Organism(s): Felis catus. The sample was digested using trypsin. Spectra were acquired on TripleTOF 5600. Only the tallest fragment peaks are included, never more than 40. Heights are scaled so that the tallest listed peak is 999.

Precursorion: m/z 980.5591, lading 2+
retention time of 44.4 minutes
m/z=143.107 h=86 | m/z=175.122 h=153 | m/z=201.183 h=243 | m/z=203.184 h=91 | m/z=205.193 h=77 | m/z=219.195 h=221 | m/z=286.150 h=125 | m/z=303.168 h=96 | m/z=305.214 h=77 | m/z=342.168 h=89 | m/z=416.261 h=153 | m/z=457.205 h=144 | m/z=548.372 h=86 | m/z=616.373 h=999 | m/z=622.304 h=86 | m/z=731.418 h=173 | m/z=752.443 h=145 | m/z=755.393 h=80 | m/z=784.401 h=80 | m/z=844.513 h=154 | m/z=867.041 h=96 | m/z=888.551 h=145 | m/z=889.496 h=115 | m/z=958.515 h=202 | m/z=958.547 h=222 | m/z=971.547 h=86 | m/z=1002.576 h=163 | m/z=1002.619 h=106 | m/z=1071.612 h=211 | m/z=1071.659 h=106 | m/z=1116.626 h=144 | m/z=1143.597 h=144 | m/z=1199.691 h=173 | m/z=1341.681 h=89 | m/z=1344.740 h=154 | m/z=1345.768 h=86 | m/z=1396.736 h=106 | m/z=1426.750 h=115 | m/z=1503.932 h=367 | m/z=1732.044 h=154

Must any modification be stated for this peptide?
Yes (acetylation on the N-terminus and an iTRAQ 8-plex tag on K5).

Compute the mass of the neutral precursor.
1959.104 Da, where the mass equals 2 times (m/z − 1.00728).

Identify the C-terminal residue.
Arginine (R).

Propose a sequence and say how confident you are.
(+42.01)-ADIDK(+304.21)LNIDSIIQR
Confidence: very strong
Competing matches: none in contention

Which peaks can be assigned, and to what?
175.12: y1 | 416.26: y3 | 616.37: y5 | 731.42: y6 | 958.55: y8 | 1071.61: y9 | 1503.93: y10 | 1732.04: y12 | 342.17: b3 | 889.50: b5 | 1002.58: b6 | 1116.63: b7 | 1344.74: b9 | 286.15: y2-NH3 | 971.55: precursor-H2O(2+) | 305.21: cleaved tag

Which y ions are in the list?
y1, y3, y5, y6, y8, y9, y10 and y12.